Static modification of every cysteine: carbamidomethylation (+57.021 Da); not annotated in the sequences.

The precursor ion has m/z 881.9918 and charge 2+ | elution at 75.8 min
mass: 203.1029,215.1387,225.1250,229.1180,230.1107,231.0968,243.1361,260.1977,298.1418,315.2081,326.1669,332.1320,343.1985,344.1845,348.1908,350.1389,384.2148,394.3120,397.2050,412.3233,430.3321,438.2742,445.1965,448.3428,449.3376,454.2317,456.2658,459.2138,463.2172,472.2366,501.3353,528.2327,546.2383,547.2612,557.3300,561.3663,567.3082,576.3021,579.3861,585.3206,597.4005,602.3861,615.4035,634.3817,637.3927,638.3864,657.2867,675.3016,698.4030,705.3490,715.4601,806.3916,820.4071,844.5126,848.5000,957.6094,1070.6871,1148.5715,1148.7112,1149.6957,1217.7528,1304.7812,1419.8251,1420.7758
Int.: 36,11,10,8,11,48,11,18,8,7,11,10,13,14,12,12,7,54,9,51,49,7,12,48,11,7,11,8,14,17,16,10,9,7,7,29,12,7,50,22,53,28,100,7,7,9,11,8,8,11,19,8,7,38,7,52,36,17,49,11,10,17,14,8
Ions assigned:
957.6094: y9+
231.0968: b2+
844.5126: y8+
1070.6871: y10+
203.1029: a2+
602.3861: y6+
715.4601: y7+
260.1977: y2+
1304.7812: y12+
501.3353: y5+
463.2172: internal LDSF
344.1845: b3+
1419.8251: y13+
343.1985: internal ITAG
348.1908: internal SFL
326.1669: b3-H2O+
528.2327: b5-H2O+
1217.7528: y11+
546.2383: b5+
675.3016: b6-H2O+
806.3916: b7+
459.2138: b4+
Peptide call: TELDSFLIEITAGILK
Confidence: high
Other possibilities: none close
Modifications: none | Elemental formula: C81H135N17O26 | Calculated mass: 1761.9764 Da | Precursor error: -4.2 ppm | Intensity explained: 35% | Source protein: 6-phosphogluconate dehydrogenase, decarboxylating (GSONMT00001777001, A0A060WX43) | Protein positions: 226-241 | Taxon: Oncorhynchus mykiss | Order not fixed by the main ion series: T1-E2, A12-I14, L15-K16

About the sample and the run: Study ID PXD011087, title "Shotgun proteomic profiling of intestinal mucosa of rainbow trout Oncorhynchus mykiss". Sample from Oncorhynchus mykiss. Recorded for this sample: material: posterior intestinal mucosa; treatment: Yersinia ruckeri biotype 1 (CSF007-82) bath exposure; time: 3 days post exposure; extract: FASP tryptic digest. The peptides result from digestion with trypsin. Recorded on TripleTOF 5600.